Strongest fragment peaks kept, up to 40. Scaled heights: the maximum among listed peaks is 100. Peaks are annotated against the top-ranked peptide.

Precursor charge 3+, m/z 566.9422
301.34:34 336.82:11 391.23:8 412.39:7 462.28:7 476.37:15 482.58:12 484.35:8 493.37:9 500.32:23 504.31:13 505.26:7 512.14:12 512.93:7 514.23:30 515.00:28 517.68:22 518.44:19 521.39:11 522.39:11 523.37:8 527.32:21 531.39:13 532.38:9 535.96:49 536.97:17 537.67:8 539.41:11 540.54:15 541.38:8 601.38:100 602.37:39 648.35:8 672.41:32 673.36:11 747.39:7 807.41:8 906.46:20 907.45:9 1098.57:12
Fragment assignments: 601.38 (y5) | 602.37 (y5 iso1) | 301.34 (y5++) | 672.41 (y6) | 514.23 (b8++) | 527.32 (b4-H2O) | 504.31 (y4) | 512.14 (y9++) | 1098.57 (b9) | 673.36 (y6 iso1) | 336.82 (y6++) | 391.23 (y3) | 648.35 (a5) | 412.39 (b6++)
Matches:
#1 LHFFMM(ox)GFAPLTS(fo)R	0.20
#2 LHFFMM(ox)GFAPLT(fo)SR	0.15

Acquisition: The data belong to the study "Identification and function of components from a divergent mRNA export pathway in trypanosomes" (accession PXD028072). The biological material was derived from Trypanosoma cruzi Dm28c. The sample: strain: Dm28c; treatment: pull-down bait TcSub2. Digestion was done with trypsin. The instrument used was LTQ Orbitrap XL ETD. Fragment masses are of low resolution, good to about 0.5 m/z.